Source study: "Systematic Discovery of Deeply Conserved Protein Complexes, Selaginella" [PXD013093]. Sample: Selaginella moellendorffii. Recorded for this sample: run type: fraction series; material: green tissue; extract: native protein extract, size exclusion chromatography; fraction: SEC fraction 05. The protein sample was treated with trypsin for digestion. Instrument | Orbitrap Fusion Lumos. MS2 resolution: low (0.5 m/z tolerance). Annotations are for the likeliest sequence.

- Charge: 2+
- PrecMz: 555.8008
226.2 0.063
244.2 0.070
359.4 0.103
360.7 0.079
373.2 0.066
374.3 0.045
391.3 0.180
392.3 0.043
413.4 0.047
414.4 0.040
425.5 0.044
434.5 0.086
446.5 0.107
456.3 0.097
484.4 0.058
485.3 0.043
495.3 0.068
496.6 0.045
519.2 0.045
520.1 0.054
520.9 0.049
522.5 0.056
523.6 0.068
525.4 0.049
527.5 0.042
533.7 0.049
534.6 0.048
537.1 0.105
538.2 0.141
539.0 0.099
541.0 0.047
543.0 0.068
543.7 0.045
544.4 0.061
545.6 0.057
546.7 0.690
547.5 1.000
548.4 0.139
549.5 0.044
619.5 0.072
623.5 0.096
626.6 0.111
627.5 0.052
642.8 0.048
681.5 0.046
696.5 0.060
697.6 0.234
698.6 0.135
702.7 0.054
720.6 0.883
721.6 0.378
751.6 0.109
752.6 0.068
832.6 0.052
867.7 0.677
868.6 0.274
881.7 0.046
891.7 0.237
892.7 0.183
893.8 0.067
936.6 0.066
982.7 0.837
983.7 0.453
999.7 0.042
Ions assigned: 522.5 [y4] | 623.5 [y5 +T] | 720.6 [y6 +P] | 867.7 [y7 +F] | 434.5 [y7²⁺] | 982.7 [y8 +D] | 244.2 [b2 +KD] | 391.3 [b3 +F] | 936.6 [b8] | 226.2 [b2-H2O] | 546.7 [precursor-H2O²⁺] | 392.3 [b3+i] | 721.6 [y6+i] | 868.6 [y7+i] | 983.7 [y8+i]
Ranking:
1. KDFPTSFIR: very strong
Theoretical neutral mass: 1109.5869 Da; Error: +0.1 ppm; Intensity explained: 51%; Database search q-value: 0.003; Protein: Ribulose bisphosphate carboxylase small subunit, chloroplastic (RBCS, D8RKP5); Location: 149-157; Order not shown by the fragments: S6-I8